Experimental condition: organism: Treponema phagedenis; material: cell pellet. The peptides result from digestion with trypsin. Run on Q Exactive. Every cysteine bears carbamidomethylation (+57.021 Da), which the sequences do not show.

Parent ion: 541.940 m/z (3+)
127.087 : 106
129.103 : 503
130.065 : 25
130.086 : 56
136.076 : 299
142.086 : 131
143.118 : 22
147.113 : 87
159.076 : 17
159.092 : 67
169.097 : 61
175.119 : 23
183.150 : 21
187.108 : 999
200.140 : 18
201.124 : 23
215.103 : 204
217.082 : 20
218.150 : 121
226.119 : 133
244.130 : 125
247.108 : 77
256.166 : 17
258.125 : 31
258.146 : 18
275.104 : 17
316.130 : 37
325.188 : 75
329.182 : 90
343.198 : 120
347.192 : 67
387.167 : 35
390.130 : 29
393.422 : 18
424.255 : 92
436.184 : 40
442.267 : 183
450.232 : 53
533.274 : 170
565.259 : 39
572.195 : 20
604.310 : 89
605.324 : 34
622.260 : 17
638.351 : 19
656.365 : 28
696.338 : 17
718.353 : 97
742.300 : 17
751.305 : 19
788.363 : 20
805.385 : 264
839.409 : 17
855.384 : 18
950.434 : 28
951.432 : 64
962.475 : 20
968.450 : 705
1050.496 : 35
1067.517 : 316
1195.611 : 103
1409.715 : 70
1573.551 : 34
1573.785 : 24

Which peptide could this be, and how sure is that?
DVVDKVYSNAWEAK
Probability correct: 0.99

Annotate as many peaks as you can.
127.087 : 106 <n/a>
129.103 : 503 <y1-H2O>
130.065 : 25 <n/a>
130.086 : 56 <y1-NH3>
136.076 : 299 <imm. Y>
142.086 : 131 <n/a>
143.118 : 22 <n/a>
147.113 : 87 <y1>
159.076 : 17 <n/a>
159.092 : 67 <imm. W>
169.097 : 61 <n/a>
175.119 : 23 <n/a>
183.150 : 21 <n/a>
187.108 : 999 <a2>
200.140 : 18 <y2-H2O>
201.124 : 23 <y2-NH3>
215.103 : 204 <b2>
217.082 : 20 <n/a>
218.150 : 121 <y2>
226.119 : 133 <n/a>
244.130 : 125 <int DK>
247.108 : 77 <n/a>
256.166 : 17 <n/a>
258.125 : 31 <int AW>
258.146 : 18 <n/a>
275.104 : 17 <n/a>
316.130 : 37 <int WE>
325.188 : 75 <n/a>
329.182 : 90 <y3-H2O>
343.198 : 120 <int VDK>
347.192 : 67 <y3>
387.167 : 35 <int AWE>
390.130 : 29 <n/a>
393.422 : 18 <n/a>
424.255 : 92 <n/a>
436.184 : 40 <int YSNA>
442.267 : 183 <int VVDK>
450.232 : 53 <n/a>
533.274 : 170 <y4>
565.259 : 39 <n/a>
572.195 : 20 <n/a>
604.310 : 89 <y5>
605.324 : 34 <n/a>
622.260 : 17 <n/a>
638.351 : 19 <b6-H2O>
656.365 : 28 <b6>
696.338 : 17 <n/a>
718.353 : 97 <y6>
742.300 : 17 <n/a>
751.305 : 19 <n/a>
788.363 : 20 <y7-NH3>
805.385 : 264 <y7>
839.409 : 17 <n/a>
855.384 : 18 <n/a>
950.434 : 28 <y8-H2O>
951.432 : 64 <n/a>
962.475 : 20 <n/a>
968.450 : 705 <y8>
1050.496 : 35 <y9-NH3>
1067.517 : 316 <y9>
1195.611 : 103 <y10>
1409.715 : 70 <y12>
1573.551 : 34 <n/a>
1573.785 : 24 <n/a>
Looks chimeric with: DMGMHVAIMADSTSR [z=3] - 175.119 y1, 450.232 y4, 565.259 y5, 572.195 b5, 742.300 b7, 855.384 b8